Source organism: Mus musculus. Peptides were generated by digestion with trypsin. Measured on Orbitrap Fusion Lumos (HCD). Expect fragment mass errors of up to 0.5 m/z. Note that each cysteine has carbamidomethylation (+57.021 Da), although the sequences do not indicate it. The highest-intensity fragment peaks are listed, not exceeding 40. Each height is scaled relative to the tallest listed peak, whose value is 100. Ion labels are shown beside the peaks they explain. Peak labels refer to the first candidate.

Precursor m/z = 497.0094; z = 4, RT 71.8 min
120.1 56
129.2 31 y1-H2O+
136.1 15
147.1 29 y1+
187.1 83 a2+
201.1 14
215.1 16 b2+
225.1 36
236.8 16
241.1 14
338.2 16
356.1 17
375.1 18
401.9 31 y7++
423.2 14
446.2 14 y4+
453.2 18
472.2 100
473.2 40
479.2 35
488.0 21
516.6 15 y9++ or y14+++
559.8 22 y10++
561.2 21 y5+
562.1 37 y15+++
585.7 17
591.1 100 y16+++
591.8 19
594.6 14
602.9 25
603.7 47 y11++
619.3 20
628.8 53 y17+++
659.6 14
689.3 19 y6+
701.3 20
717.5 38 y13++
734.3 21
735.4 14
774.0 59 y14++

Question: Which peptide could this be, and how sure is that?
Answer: TLSHLDISSNDLKDEGLK [0.99]

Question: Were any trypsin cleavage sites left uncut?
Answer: The number of missed sites is 1: after K13.

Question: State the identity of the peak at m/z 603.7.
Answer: The ion observed at m/z 603.7 is y11++. It represents the last 11 residues (SSNDLKDEGLK), charge 2+.

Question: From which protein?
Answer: NACHT, LRR and PYD domains-containing protein 4A (Nlrp4a, Q8BU40), residues 804 to 821; the same sequence is also encoded elsewhere (other genes: 1).